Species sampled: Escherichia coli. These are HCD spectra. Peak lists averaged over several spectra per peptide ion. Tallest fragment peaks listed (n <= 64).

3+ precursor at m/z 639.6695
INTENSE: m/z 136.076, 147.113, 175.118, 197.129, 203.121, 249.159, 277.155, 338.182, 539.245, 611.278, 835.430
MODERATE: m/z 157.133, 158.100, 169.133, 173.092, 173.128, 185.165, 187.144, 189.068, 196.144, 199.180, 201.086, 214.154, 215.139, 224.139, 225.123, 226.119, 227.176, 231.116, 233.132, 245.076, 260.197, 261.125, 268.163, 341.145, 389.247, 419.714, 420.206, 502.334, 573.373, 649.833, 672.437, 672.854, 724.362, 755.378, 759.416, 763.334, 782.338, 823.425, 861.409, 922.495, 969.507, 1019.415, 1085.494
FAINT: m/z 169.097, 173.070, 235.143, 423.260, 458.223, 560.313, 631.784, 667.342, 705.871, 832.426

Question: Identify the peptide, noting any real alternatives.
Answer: MVYIIIVSHGHEDYIK (99%)

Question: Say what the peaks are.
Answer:
136.076  imm(Y)
147.113  y1+
203.121  a2+
231.116  b2+
260.197  y2+
423.260  y3+
705.871  y12++
835.430  y14-NH3++
861.409  y7+
1085.494  y9+